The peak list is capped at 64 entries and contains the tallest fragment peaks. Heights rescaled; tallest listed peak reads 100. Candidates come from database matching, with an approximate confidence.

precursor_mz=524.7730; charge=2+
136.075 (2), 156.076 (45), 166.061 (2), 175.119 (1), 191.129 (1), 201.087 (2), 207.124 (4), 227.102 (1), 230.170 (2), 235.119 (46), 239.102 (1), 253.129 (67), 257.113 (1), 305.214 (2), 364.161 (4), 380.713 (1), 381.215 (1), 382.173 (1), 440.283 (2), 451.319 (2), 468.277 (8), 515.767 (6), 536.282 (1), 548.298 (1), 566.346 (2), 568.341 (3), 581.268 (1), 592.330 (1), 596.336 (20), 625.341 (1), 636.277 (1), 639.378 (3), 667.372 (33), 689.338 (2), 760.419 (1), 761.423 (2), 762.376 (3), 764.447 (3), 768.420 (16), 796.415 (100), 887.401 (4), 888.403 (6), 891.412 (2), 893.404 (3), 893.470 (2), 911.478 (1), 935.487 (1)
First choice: (+304.21)-YGAAEPH
Probability: 95%
Modified residues: a TMTpro tag on the N-terminus | Calculated monoisotopic mass: 1047.5310 Da | Matched intensity: 87% | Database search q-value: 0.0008 | Measured neutral mass: 1047.531 Da | Peptide ends: one end was not made by the enzyme | Stretches of unproven order: G2-A3
Fragment assignments: 156.076 y1 +H; 253.129 y2 +P; 382.173 y3 +E; 581.268 y6 +GAA; 468.277 b1 +(+304.21)-Y; 596.336 b3 +GA; 667.372 b4 +A; 796.415 b5 +E; 893.470 b6 +P; 235.119 y2-H2O; 364.161 y3-H2O; 440.283 a1; 568.341 a3; 639.378 a4; 768.420 a5; 515.767 parent-H2O++; 201.087 int. AE; 227.102 int. EP; 136.075 imm(Y); 305.214 tag ion

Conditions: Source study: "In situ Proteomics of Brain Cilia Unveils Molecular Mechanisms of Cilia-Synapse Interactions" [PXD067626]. The sample material stems from Mus musculus. Experimental condition: extract: streptavidin-enriched biotinylated proteins; fraction: fraction 2. For digestion, trypsin was used. The fragmentation method was HCD.